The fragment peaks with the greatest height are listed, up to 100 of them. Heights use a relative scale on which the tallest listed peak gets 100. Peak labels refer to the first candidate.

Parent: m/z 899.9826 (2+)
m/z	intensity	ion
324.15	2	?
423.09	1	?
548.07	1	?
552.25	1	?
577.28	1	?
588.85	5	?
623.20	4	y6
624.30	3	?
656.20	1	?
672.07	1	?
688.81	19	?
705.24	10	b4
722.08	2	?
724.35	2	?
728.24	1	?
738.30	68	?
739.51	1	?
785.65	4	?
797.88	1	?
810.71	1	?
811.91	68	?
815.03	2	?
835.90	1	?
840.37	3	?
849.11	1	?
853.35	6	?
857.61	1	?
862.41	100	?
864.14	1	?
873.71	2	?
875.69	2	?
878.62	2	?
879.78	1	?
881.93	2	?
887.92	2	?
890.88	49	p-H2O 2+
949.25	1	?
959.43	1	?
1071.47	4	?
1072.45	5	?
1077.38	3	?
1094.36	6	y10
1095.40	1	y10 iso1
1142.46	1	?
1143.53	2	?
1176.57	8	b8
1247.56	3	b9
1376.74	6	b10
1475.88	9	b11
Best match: [+229.1629]-FLSQPFQVAEVFTG
Est. probability: 99%
Modified residues: a TMT 6/10/11-plex tag on the N-terminus
Calculated monoisotopic mass: 1797.9504 Da
Share of listed intensity explained: 23%
Protein: ATP synthase F(1) complex catalytic subunit beta, mitochondrial (Atp5f1b, P56480)
Protein positions: 463-476
Protein's organism: Mus musculus

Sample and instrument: Species: Mus musculus. Digest: trypsin. Ions fragmented via CID. Low-resolution MS/MS; allow 0.5 m/z on fragment masses.